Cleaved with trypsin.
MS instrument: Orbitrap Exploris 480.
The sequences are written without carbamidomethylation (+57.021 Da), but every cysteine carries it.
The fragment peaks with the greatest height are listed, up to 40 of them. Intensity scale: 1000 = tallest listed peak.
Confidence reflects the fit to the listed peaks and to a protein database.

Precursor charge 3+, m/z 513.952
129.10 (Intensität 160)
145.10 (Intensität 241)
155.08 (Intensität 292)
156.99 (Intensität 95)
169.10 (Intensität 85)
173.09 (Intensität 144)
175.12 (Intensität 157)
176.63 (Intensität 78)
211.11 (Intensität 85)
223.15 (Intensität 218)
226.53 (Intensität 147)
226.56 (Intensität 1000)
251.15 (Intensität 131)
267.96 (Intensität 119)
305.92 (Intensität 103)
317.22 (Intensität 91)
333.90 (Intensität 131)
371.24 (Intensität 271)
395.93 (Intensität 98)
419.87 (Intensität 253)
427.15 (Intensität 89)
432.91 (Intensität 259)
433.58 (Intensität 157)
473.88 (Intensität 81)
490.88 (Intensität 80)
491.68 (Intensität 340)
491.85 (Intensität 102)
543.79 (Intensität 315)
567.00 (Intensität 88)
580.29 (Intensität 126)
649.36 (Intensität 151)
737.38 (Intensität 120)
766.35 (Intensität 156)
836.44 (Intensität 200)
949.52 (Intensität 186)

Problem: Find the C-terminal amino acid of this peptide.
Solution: R, that is, arginine.

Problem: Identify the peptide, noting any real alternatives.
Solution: ATAPLHIVDNHPVR, almost certain

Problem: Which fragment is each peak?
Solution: [(145.10, "a2"), (155.08, "b2-H2O"), (173.09, "b2"), (175.12, "y1"), (371.24, "y3"), (432.91, "y11^3+"), (543.79, "y9^2+"), (737.38, "y6"), (836.44, "y7"), (949.52, "y8")]